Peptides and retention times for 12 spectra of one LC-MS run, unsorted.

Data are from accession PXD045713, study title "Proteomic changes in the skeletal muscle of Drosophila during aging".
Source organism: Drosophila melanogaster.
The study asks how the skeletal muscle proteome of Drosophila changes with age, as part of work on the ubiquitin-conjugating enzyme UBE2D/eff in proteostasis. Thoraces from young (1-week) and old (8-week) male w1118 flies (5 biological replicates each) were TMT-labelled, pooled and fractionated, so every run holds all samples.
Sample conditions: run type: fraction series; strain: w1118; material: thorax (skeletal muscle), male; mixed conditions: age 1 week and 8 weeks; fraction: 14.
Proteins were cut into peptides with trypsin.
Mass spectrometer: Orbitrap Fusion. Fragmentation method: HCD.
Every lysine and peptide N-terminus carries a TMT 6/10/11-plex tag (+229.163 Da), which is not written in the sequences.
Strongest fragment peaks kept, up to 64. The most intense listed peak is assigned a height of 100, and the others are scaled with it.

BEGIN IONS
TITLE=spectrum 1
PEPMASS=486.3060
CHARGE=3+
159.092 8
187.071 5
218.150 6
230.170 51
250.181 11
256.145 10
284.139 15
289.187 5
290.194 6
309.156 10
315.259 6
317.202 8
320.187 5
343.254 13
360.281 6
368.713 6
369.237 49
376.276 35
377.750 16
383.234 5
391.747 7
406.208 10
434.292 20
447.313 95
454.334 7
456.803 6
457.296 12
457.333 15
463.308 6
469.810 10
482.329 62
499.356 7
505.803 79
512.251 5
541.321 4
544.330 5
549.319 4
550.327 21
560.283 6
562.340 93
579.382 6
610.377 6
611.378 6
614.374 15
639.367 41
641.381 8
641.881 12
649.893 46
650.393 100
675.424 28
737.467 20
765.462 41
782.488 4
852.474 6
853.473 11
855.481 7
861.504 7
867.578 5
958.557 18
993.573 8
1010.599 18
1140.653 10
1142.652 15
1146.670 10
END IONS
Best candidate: LRPWIDAK (99%)
Assigned peaks:
159.092  imm. W
187.071  int. DA
230.170  tag ion
250.181  b2(2+)
256.145  int. PW-28
284.139  int. PW
290.194  b3-17(2+)
315.259  a1
343.254  b1
376.276  y1
383.234  b4-17(2+)
391.747  b4(2+)
447.313  y2
482.329  b2-17
499.356  b2
505.803  b6(2+)
512.251  int. PWID
541.321  b7(2+)
544.330  y3-18
549.319  y7-17(2+)
562.340  y3
579.382  b3-17
675.424  y4
765.462  b4-17
782.488  b4
861.504  y5
958.557  y6
993.573  b6-17
1010.599  b6
RT: 64.1 min

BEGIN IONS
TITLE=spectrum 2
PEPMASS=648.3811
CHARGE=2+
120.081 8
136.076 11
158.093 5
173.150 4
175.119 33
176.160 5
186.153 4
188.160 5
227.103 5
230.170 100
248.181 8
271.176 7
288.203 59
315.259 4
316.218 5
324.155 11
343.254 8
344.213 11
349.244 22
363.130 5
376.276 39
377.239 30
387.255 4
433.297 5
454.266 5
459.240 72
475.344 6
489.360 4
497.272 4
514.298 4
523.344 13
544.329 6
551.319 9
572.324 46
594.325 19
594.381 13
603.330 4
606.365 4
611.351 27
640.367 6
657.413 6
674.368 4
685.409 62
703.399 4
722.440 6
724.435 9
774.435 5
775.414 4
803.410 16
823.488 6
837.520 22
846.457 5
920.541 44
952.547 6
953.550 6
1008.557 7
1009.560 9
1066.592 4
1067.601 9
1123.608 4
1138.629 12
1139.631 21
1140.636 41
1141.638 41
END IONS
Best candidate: NDILPPELR (99%)
Assigned peaks:
158.093  y1-17
175.119  y1
227.103  int. PE
230.170  tag ion
271.176  y2-17
288.203  y2
316.218  a1
324.155  int. PPE
344.213  b1
459.240  b2
497.272  y4-17
514.298  y4
544.329  a3
572.324  b3
594.325  y5-17
611.351  y5
657.413  a4
685.409  b4
724.435  y6
837.520  y7
952.547  y8
953.550  y8 iso1
1008.557  b7
1009.560  b7 iso1
RT: 70.3 min

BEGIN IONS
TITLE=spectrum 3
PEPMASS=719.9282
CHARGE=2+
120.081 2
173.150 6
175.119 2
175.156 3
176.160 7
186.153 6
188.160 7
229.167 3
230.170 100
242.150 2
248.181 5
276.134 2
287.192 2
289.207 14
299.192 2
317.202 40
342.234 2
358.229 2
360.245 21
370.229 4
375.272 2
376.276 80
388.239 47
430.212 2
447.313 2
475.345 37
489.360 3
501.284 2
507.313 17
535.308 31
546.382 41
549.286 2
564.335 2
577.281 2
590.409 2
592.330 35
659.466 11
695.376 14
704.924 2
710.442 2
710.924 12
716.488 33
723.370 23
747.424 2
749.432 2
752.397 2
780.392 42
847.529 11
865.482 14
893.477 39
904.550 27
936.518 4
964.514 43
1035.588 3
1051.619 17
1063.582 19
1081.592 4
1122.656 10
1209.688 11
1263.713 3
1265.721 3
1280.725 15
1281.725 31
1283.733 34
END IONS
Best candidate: SAFGMGLAVK (99%)
Assigned peaks:
120.081  imm. F
230.170  tag ion
242.150  int. GLA
276.134  int. AFG
289.207  a1
317.202  b1
360.245  a2
370.229  b2-18
376.276  y1
388.239  b2
475.345  y2
507.313  a3
535.308  b3
546.382  y3
564.335  a4
592.330  b4
659.466  y4
695.376  a5
710.924  p-18(2+)
716.488  y5
723.370  b5
752.397  a6
780.392  b6
847.529  y6
865.482  a7
893.477  b7
904.550  y7
936.518  a8
964.514  b8
1035.588  a9
1051.619  y8
1063.582  b9
1122.656  y9
RT: 82.2 min

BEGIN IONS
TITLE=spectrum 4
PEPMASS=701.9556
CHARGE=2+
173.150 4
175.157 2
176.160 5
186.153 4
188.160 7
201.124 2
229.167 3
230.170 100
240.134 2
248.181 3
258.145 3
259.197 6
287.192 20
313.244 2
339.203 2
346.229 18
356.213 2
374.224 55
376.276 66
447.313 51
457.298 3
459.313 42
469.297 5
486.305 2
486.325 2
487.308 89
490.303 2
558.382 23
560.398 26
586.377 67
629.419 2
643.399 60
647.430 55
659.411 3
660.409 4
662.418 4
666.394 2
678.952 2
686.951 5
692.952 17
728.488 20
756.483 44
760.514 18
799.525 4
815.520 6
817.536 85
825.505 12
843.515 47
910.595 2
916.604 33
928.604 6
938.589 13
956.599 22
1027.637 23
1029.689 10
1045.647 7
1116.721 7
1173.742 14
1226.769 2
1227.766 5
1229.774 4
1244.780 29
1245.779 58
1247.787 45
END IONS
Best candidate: GSLVGLSLAK (99%)
Assigned peaks:
201.124  int. SL
230.170  tag ion
240.134  int. GLS-18
258.145  int. GLS
259.197  a1
287.192  b1
346.229  a2
356.213  b2-18
374.224  b2
376.276  y1
447.313  y2
459.313  a3
469.297  b3-18
487.308  b3
558.382  a4
560.398  y3
586.377  b4
629.419  y4-18
643.399  b5
647.430  y4
692.952  p-18(2+)
728.488  a6
756.483  b6
760.514  y5
799.525  y6-18
815.520  a7
817.536  y6
825.505  b7-18
843.515  b7
916.604  y7
928.604  a8
938.589  b8-18
956.599  b8
1027.637  b9
1029.689  y8
1116.721  y9
RT: 85.3 min

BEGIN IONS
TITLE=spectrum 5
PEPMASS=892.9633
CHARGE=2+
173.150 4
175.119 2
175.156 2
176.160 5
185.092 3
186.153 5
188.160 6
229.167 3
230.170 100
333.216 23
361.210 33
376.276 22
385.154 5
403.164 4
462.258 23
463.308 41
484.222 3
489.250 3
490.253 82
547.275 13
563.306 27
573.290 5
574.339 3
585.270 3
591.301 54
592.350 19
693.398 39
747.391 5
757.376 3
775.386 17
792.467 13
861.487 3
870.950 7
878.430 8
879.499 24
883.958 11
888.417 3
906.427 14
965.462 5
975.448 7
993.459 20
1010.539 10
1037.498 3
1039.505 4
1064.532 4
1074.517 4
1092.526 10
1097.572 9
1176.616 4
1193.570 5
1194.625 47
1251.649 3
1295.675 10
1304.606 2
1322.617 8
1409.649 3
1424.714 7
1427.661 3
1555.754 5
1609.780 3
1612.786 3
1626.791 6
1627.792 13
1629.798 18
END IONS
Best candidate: METPSMSVTESK (99%)
Assigned peaks:
185.092  int. PS
230.170  tag ion
333.216  a1
361.210  b1
376.276  y1
403.164  int. PSMS
462.258  a2
463.308  y2
490.253  b2
563.306  a3
573.290  b3-18
574.339  y3-18
591.301  b3
592.350  y3
693.398  y4
747.391  a5
757.376  b5-18
775.386  b5
792.467  y5
861.487  y6-18
878.430  a6
879.499  y6
883.958  p-18(2+)
888.417  b6-18
906.427  b6
965.462  a7
975.448  b7-18
993.459  b7
1010.539  y7
1064.532  a8
1074.517  b8-18
1092.526  b8
1097.572  y8
1176.616  y9-18
1193.570  b9
1194.625  y9
1295.675  y10
1304.606  b10-18
1322.617  b10
1409.649  b11
1424.714  y11
RT: 52.1 min

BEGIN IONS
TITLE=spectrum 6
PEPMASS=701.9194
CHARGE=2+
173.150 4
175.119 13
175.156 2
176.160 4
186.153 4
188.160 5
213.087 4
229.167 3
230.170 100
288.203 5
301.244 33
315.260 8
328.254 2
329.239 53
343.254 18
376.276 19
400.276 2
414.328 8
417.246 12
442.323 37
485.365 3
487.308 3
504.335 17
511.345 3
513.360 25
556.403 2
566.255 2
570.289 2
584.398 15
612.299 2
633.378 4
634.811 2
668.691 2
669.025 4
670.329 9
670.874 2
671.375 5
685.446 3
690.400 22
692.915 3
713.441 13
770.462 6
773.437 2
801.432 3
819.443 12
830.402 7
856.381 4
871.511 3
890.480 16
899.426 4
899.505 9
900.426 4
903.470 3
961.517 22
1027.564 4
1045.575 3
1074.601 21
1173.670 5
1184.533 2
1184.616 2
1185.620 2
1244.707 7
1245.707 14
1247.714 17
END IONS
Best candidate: VIAAEGEQK (99%)
Assigned peaks:
230.170  tag ion
301.244  a1
329.239  b1
376.276  y1
414.328  a2
442.323  b2
485.365  a3
487.308  y2-17
504.335  y2
513.360  b3
556.403  a4
584.398  b4
633.378  y3
685.446  a5
690.400  y4
692.915  p-18(2+)
713.441  b5
770.462  b6
801.432  y5-18
819.443  y5
871.511  a7
890.480  y6
899.505  b7
961.517  y7
1027.564  b8
1074.601  y8
RT: 38.5 min

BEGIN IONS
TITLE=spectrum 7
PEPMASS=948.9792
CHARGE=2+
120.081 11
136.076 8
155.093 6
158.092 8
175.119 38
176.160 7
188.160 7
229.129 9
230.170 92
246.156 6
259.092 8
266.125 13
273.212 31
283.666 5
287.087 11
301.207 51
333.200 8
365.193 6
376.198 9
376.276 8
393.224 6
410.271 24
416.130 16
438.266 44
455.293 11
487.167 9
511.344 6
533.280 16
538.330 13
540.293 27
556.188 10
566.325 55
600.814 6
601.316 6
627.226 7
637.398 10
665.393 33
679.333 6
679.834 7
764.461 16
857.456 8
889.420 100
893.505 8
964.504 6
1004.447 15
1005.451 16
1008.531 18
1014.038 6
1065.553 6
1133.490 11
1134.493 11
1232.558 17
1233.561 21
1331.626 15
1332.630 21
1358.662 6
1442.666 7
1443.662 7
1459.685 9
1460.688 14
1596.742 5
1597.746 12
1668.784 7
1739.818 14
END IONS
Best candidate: AHQVVEDGYEFFAR (99%)
Assigned peaks:
120.081  imm. F
136.076  imm. Y
158.092  y1-17
175.119  y1
229.129  y2-17
230.170  tag ion
246.156  y2
266.125  int. HQ
273.212  a1
301.207  b1
365.193  int. HQV
376.198  y3-17
393.224  y3
410.271  a2
438.266  b2
533.280  b8(2+)
538.330  a3
540.293  y4
566.325  b3
637.398  a4
665.393  b4
679.333  b10(2+)
679.834  b10(2+) iso1
764.461  b5
889.420  y7
893.505  b6
1004.447  y8
1005.451  y8 iso1
1008.531  b7
1065.553  b8
1133.490  y9
1134.493  y9 iso1
1232.558  y10
1233.561  y10 iso1
1331.626  y11
1332.630  y11 iso1
1442.666  y12-17
1443.662  y12-17 iso1
1459.685  y12
1460.688  y12 iso1
1596.742  y13
RT: 65.8 min

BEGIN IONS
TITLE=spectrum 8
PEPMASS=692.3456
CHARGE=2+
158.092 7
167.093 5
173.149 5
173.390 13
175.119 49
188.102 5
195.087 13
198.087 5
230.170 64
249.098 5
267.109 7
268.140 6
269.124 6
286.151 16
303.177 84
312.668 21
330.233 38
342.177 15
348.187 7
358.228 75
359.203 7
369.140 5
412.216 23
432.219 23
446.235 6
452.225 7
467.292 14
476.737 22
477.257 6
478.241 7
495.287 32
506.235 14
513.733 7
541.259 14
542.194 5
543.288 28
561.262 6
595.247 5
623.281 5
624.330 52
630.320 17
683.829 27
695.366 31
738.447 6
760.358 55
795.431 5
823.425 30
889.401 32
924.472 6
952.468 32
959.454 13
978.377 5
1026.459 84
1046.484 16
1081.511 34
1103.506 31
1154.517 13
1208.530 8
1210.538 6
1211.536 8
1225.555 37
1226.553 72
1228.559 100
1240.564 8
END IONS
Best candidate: QHEAQEEQR (99%)
Assigned peaks:
158.092  y1-17
175.119  y1
230.170  tag ion
249.098  int. HE-18
267.109  int. HE
286.151  y2-17
303.177  y2
330.233  a1
348.187  b4(2+)
358.228  b1
412.216  b5(2+)
432.219  y3
467.292  a2
476.737  b6(2+)
495.287  b2
513.733  y8(2+)
541.259  b7(2+)
561.262  y4
624.330  b3
683.829  p-17(2+)
695.366  b4
760.358  y6
795.431  a5
823.425  b5
889.401  y7
924.472  a6
952.468  b6
1026.459  y8
1081.511  b7
RT: 26.8 min

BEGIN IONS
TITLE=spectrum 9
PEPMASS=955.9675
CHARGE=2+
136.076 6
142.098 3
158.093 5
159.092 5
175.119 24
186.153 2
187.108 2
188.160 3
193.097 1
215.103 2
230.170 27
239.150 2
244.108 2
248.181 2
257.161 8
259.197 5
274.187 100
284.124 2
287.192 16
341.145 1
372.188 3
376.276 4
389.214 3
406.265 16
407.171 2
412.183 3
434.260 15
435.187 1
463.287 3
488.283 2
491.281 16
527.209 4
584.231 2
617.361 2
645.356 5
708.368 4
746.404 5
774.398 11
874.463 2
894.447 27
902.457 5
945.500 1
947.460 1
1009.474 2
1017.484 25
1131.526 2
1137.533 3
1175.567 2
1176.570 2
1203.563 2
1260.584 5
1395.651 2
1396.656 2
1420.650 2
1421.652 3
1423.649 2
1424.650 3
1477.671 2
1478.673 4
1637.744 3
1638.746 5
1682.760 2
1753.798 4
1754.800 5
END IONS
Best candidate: GFGPGEQDWGYVDVR (99%)
Assigned peaks:
136.076  imm. Y
158.093  y1-17
159.092  imm. W
175.119  y1
187.108  int. VD-28
215.103  int. VD
230.170  tag ion
244.108  int. WG
257.161  y2-17
259.197  a1
274.187  y2
284.124  int. PGE
287.192  b1
341.145  int. GPGE
372.188  y3-17
389.214  y3
406.265  a2
407.171  int. WGY
412.183  int. PGEQ
434.260  b2
435.187  int. GYVD
463.287  a3
488.283  y4
491.281  b3
527.209  int. PGEQD
617.361  a5
645.356  b5
708.368  y6
746.404  a6
774.398  b6
874.463  a7
894.447  y7
902.457  b7
947.460  p-17(2+)
1009.474  y8
1017.484  b8
1137.533  y9
1175.567  a9
1176.570  a9 iso1
1203.563  b9
1260.584  b10
1395.651  a11
1396.656  a11 iso1
1420.650  y12
1421.652  y12 iso1
1423.649  b11
1424.650  b11 iso1
1477.671  y13
1478.673  y13 iso1
1637.744  b13
1638.746  b13 iso1
RT: 78.5 min

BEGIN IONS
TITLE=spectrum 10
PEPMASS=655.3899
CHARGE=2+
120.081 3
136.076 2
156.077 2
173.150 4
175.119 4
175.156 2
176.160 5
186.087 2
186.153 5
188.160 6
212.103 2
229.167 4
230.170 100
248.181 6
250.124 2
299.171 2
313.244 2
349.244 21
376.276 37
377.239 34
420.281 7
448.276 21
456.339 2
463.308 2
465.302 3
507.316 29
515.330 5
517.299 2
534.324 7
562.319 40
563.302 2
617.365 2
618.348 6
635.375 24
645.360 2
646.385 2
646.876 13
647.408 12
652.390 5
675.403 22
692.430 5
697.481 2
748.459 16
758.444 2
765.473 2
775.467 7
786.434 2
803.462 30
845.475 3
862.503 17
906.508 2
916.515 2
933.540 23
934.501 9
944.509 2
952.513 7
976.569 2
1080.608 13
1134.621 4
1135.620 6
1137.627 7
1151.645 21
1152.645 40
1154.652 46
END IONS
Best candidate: FANLQMK (99%)
Assigned peaks:
120.081  imm. F
186.087  int. AN
230.170  tag ion
299.171  int. ANL
349.244  a1
376.276  y1
377.239  b1
420.281  a2
448.276  b2
507.316  y2
534.324  a3
562.319  b3
617.365  y3-18
618.348  y3-17
635.375  y3
646.385  p-18(2+)
646.876  p-17(2+)
647.408  a4
675.403  b4
748.459  y4
775.467  a5
786.434  b5-17
803.462  b5
845.475  y5-17
862.503  y5
906.508  a6
916.515  y6-17
933.540  y6
934.501  b6
RT: 67.2 min

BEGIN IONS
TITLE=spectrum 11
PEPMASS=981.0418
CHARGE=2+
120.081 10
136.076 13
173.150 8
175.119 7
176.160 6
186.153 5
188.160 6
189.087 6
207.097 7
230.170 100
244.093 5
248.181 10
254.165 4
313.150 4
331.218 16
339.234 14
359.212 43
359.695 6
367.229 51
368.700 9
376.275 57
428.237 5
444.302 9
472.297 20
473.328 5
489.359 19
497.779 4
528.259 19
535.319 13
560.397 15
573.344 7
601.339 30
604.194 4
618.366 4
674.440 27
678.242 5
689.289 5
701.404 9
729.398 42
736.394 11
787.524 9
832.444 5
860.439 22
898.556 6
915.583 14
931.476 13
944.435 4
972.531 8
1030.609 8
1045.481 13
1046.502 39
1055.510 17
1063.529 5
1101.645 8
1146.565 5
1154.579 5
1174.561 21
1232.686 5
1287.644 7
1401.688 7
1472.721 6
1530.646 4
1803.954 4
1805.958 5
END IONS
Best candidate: EIEQMADQINAIK (99%)
Assigned peaks:
230.170  tag ion
244.093  int. DQ
331.218  a1
359.212  b1
376.275  y1
444.302  a2
472.297  b2
489.359  y2
560.397  y3
573.344  a3
601.339  b3
674.440  y4
701.404  a4
729.398  b4
736.394  y11-18(2+)
787.524  y5
832.444  a5
860.439  b5
898.556  y6-17
915.583  y6
931.476  b6
972.531  p-17(2+)
1030.609  y7
1046.502  b7
1101.645  y8
1146.565  a8
1174.561  b8
1232.686  y9
1287.644  b9
1401.688  b10
1472.721  b11
RT: 86.5 min

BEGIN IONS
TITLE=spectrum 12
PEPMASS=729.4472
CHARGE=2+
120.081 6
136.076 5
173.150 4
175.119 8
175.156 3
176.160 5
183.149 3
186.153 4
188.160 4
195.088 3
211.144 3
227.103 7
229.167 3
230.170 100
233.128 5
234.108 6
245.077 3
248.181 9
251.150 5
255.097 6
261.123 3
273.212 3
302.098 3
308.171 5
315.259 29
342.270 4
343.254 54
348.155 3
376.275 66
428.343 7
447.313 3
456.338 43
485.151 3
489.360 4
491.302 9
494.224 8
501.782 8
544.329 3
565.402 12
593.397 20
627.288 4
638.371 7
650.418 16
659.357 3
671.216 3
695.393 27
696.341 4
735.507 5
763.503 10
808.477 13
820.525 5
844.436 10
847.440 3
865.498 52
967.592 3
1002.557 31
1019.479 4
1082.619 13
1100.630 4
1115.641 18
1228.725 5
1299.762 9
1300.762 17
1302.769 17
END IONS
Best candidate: ILHGLGFDK (99%)
Assigned peaks:
120.081  imm. F
195.088  int. HG
230.170  tag ion
251.150  int. LH
308.171  int. LHG
315.259  a1
343.254  b1
376.275  y1
428.343  a2
456.338  b2
491.302  y2
501.782  y7(2+)
565.402  a3
593.397  b3
638.371  y3
650.418  b4
695.393  y4
735.507  a5
763.503  b5
808.477  y5
820.525  b6
865.498  y6
967.592  b7
1002.557  y7
1082.619  b8
1115.641  y8
RT: 77.9 min